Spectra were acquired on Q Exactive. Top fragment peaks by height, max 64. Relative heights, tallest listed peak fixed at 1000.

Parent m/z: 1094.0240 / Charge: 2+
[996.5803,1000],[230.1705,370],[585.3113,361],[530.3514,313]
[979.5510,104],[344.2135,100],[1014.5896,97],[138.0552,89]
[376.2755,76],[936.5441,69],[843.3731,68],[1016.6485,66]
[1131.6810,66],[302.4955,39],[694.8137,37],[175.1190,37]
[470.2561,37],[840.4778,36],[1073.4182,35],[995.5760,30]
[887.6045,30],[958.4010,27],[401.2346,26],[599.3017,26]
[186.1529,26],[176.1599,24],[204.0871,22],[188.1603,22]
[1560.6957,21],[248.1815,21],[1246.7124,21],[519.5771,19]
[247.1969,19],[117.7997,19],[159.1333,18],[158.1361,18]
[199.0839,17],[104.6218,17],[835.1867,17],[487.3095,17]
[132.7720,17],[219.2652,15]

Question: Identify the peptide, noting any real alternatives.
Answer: (+229.16)-NGS(+79.97)EEDDDEK(+229.16)PGK(+229.16)
How sure: 0.99
Close rivals: none found

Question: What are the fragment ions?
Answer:
230.1705: tag ion
344.2135: b1
376.2755: y1
401.2346: b2
470.2561: b3-H3PO4
530.3514: y3
599.3017: b4-H3PO4
843.3731: b6-H3PO4
887.6045: y4
958.4010: b7-H3PO4
1016.6485: y5
1073.4182: b8-H3PO4
1131.6810: y6
1246.7124: y7

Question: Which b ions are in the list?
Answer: b1 and b2.

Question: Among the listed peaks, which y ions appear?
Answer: y1, y3, y4, y5, y6 and y7.

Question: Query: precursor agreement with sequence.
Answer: The expected m/z is 1094.0247, making the error -0.7 ppm.

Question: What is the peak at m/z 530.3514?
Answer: For m/z 530.3514, the assignment is y3: the last 3 residues (PGK), charge 1+.